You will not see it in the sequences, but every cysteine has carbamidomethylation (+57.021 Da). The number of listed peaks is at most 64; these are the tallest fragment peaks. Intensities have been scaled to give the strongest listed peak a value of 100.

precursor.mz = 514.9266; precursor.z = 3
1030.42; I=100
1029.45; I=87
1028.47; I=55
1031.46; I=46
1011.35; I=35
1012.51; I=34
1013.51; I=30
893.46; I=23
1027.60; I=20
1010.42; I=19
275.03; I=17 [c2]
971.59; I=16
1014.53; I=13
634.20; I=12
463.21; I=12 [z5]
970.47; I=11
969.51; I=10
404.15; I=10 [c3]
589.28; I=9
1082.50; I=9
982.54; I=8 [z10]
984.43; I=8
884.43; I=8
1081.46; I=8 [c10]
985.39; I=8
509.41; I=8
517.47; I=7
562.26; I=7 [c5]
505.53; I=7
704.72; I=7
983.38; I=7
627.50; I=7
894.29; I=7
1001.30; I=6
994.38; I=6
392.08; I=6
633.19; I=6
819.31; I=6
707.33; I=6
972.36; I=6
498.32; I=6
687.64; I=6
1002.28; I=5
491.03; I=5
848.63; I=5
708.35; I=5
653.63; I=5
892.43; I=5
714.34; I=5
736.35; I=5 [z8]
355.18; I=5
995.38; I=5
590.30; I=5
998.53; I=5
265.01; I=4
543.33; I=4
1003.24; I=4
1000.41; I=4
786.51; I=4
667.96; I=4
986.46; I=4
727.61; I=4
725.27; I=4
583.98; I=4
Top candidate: KEEASFVVSSASSSK
Certainty: 0.90
Alternatives: none in contention
PTMs: none | Theoretical neutral mass: 1541.7573 Da | Matched intensity: 8% | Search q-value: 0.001 | Stretches of unproven order: K1-E2, A4-S5, F6-V7, V8-S10, A11-K15

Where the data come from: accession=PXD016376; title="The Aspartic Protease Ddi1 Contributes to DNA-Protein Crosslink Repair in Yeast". The sample comes from Saccharomyces cerevisiae. Protein digestion was performed with trypsin. Measured on Orbitrap Fusion (EThcD). Fragment masses are of low resolution, good to about 0.5 m/z.